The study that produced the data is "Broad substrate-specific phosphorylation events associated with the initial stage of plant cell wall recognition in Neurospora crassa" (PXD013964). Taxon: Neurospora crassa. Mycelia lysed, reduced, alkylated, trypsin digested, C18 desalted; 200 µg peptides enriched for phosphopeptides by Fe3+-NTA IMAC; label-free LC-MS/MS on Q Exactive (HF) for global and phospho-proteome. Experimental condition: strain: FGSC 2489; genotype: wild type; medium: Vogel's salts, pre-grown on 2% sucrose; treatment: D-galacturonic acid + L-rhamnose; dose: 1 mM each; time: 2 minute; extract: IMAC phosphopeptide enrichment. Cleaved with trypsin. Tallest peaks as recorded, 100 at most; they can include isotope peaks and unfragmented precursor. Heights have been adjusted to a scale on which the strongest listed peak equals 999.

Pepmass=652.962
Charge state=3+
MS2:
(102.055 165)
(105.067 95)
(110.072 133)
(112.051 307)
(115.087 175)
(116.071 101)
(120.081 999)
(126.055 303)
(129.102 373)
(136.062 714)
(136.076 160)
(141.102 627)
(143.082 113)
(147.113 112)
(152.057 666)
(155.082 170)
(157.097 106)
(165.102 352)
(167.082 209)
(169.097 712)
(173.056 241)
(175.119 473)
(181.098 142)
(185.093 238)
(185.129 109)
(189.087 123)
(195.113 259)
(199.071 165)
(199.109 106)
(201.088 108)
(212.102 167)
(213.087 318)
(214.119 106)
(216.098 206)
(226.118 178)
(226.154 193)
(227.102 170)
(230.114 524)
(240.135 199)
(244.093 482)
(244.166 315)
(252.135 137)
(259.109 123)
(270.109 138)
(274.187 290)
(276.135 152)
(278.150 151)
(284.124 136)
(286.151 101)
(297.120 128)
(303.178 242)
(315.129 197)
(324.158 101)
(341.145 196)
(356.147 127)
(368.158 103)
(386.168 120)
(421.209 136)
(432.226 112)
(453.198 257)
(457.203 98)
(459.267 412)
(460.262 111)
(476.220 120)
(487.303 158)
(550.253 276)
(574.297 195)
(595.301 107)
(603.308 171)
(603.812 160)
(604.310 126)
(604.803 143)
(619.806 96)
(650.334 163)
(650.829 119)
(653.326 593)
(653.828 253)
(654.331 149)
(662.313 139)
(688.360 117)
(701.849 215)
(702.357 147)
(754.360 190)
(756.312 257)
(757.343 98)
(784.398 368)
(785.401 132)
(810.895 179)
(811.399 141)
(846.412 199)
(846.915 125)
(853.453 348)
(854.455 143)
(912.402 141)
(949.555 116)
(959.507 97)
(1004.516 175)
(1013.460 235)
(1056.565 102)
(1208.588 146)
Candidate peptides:
1) DGAAAAPPPEEPS[Phospho]IDGVQR, 99%
Protein match: Filamentation protein (NCU16652, U9W303) | Protein positions: 843-861
Fragment ions: 244.093 -> b3, 175.119 -> y1, 459.267 -> y4, 853.453 -> y8-H3PO4, 550.253 -> int(PPPEE), 453.198 -> int(PPEE), 303.178 -> y2, 173.056 -> b2, 701.849 -> y13-H3PO4^2+, 216.098 -> a3, 240.135 -> int(AAP), 315.129 -> b4, 574.297 -> y5, 102.055 -> immonium E, 702.357 -> y13-H3PO4^2+ iso1, 1208.588 -> y11-H3PO4, 854.455 -> y8-H3PO4 iso1, 604.803 -> y11-H3PO4^2+, 421.209 -> int(PPPE), 297.120 -> b4-H2O, 356.147 -> int(PEE), 386.168 -> b5, 476.220 -> y8^2+, 214.119 -> int(AAA), 368.158 -> b5-H2O, 324.158 -> int(PPE), 286.151 -> y2-NH3, 457.203 -> b6